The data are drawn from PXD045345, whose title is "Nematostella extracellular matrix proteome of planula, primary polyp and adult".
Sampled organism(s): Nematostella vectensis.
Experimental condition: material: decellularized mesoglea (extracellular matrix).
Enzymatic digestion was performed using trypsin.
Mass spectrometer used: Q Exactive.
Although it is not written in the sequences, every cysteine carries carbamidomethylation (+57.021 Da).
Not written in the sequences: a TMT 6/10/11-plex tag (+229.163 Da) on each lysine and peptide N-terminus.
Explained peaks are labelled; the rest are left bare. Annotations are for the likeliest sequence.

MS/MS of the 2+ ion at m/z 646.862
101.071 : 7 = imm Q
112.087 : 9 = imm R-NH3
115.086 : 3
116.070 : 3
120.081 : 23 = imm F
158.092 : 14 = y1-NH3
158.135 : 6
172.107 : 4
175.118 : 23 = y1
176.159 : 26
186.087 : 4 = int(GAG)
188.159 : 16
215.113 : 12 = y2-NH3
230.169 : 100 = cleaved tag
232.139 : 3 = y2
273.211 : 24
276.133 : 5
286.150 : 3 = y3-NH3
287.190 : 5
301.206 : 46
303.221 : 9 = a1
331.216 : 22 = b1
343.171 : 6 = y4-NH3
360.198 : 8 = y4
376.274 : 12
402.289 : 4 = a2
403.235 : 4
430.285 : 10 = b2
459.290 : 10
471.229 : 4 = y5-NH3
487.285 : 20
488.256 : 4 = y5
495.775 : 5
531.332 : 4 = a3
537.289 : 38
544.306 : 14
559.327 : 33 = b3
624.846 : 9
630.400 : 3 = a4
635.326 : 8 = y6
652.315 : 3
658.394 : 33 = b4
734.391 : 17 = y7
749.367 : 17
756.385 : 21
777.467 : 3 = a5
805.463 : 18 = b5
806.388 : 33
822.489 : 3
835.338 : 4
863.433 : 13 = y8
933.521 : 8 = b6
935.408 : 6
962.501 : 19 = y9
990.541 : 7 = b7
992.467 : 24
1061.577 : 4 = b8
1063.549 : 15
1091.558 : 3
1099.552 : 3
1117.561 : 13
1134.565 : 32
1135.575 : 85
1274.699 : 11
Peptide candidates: {"TVEVFQGAGR": 0.99}
Molecular formula: C54[13C]4H94N15[15N]O17
Intensity explained: 45%
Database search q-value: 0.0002
Protein match: Uncharacterized protein (NEMVEDRAFT_v1g221287, A7T2A4)
Protein positions: 585-594
Organism: Nematostella vectensis
Observed mass: 1291.709 Da
Residues the ladder does not order: none